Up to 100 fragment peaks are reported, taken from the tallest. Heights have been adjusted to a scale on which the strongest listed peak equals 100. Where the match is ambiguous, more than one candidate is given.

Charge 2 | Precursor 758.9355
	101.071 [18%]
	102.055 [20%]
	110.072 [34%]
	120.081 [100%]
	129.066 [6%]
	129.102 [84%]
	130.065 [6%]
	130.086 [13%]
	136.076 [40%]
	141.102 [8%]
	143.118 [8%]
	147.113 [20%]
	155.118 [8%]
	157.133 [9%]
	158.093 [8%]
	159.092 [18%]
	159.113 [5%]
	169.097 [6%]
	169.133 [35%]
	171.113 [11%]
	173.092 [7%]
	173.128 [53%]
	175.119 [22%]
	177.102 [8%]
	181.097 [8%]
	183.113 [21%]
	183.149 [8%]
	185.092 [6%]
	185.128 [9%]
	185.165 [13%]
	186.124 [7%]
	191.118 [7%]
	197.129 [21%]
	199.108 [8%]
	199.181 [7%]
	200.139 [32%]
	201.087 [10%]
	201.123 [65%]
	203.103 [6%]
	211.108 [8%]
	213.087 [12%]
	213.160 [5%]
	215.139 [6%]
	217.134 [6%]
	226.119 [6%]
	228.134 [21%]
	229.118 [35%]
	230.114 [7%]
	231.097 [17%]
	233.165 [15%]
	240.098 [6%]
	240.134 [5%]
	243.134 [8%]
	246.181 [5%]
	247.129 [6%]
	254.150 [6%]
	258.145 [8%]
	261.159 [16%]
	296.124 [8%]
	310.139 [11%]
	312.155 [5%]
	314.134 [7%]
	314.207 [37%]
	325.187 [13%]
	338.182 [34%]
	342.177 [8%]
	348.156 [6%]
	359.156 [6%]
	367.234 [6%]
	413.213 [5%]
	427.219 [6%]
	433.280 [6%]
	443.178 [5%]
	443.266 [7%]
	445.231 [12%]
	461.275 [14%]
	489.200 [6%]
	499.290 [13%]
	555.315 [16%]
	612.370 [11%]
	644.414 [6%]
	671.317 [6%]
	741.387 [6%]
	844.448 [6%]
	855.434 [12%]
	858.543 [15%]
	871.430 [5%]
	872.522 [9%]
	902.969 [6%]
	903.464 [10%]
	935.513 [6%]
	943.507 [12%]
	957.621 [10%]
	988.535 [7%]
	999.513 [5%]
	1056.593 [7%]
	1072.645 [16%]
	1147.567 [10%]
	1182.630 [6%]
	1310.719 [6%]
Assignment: SILFLGKVVDPTEV
How sure: firm
Other possibilities: none
Theoretical neutral mass: 1515.8548 Da | Error: +1.1 ppm | Intensity explained: 34% | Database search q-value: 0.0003
Fragment matches: 102.055 Imm-E | 120.081 Imm-F | 173.128 a2 | 183.113 b2-H2O | 201.123 b2 | 229.118 y2-H2O | 247.129 y2 | 296.124 internal-DPT-H2O | 312.155 internal-VDP | 314.134 internal-DPT | 314.207 b3 | 427.219 y4-H2O | 433.280 a4 | 443.178 internal-DPTE | 443.266 b4-H2O | 445.231 y4 | 461.275 b4 | 858.543 b8 | 943.507 y9 | 957.621 b9 | 1056.593 y10 | 1072.645 b10

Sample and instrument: The proteins had been digested by trypsin. Mass spectrometer: Q Exactive HF-X.